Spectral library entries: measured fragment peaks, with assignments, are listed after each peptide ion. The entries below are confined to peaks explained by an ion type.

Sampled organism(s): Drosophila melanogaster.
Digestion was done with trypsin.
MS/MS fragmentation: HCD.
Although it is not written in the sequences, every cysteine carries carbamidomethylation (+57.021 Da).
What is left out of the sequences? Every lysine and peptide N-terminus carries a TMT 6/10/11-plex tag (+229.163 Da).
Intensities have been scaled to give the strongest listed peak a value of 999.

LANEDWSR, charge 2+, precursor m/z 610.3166
102.055 70 immonium E
112.087 86 immonium R-17
158.093 300 y1-17
159.092 804 immonium W
175.119 734 y1
230.170 999 cleaved tag
244.141 65 y2-18
245.125 134 y2-17
262.151 159 y2
315.259 231 a1
343.254 268 b1
359.119 71 NED internal
414.291 195 b2
430.157 85 ANED internal
430.219 73 y3-18
431.204 106 y3-17
448.230 510 y3
500.339 60 a3
528.335 193 b3
563.258 77 y4
629.383 111 a4
657.377 59 b4
772.405 369 b5
877.380 93 y7
Posterior probability: 99%

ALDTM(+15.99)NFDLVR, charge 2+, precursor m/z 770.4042
112.087 59 immonium R-17
120.081 330 immonium F
157.109 30 y1-18
158.093 142 y1-17
175.119 999 y1
230.170 746 cleaved tag
257.161 134 y2-17
273.212 318 a1
274.188 75 y2
301.208 506 b1
370.246 56 y3-17
377.146 61 NFD internal
386.297 209 a2
387.272 829 y3
414.292 219 b2
485.271 43 y4-17
501.325 37 a3
502.299 48 y4
529.320 607 b3
602.373 85 a4
612.357 38 b4-18
630.367 194 b4
649.369 45 y5
713.405 129 b5-64
738.409 72 precursor-64(2+)
746.383 35 y6-17
761.406 33 precursor-18(2+)
777.404 43 b5
827.448 169 b6-64
846.450 60 y7-64
947.496 293 y8-64
1062.523 77 y9-64
1089.544 253 b8-64
1175.613 69 y10-64
1202.625 34 b9-64
Posterior probability: 99%

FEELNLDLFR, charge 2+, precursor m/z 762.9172
102.055 52 immonium E
112.087 124 immonium R-17
120.081 859 immonium F
157.108 73 y1-18
158.093 293 y1-17
175.119 999 y1
200.139 82 LN-28 internal
201.123 86 LD-28 internal
228.134 379 LN internal
229.118 97 LD internal
230.170 881 cleaved tag
231.098 54 EE-28 internal
233.165 210 LF-28 internal
241.082 79 EE-18 internal
259.093 177 EE internal
261.160 58 LF internal
305.161 297 y2-17
322.187 105 y2
339.166 59 ELN-18 internal
342.203 59 LDL internal
343.161 134 NLD internal
349.242 136 a1
354.167 42 EEL-18 internal
357.177 51 ELN internal
372.176 35 EEL internal
377.238 227 b1
418.245 58 y3-17
435.271 706 y3
456.245 77 LNLD internal
478.286 143 a2
506.282 295 b2
533.272 70 y4-17
550.297 63 y4
607.330 189 a3
635.325 637 b3
720.414 90 a4
748.409 213 b4
777.424 34 y6
834.456 82 a5
862.453 406 b5
890.509 94 y7
975.535 33 b6
1019.552 50 y8
1090.564 248 b7
1148.592 66 y9
Posterior probability: 99%

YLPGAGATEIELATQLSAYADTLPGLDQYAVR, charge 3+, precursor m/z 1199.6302
136.076 318 immonium Y
175.119 349 y1
212.103 138 TQ-18 internal
225.125 93 EI-18 internal
230.114 227 TQ internal
230.171 183 cleaved tag
243.134 164 EI internal
343.197 125 TQL internal
350.135 82 YAD internal
383.194 129 PGLD internal
393.234 164 b1
506.320 536 b2
636.348 484 y5
660.395 120 b4
731.431 206 b5
751.373 111 y6
788.454 156 b6
859.487 367 b7
960.534 189 b8
1018.534 999 y9
1089.580 755 b9
1131.615 92 y10
1202.662 217 b10
1232.665 258 y11
1331.710 389 b11
1418.730 274 y13
1444.794 107 b12
1581.797 229 y14
1739.862 157 y16
1852.947 160 y17
Posterior probability: 99%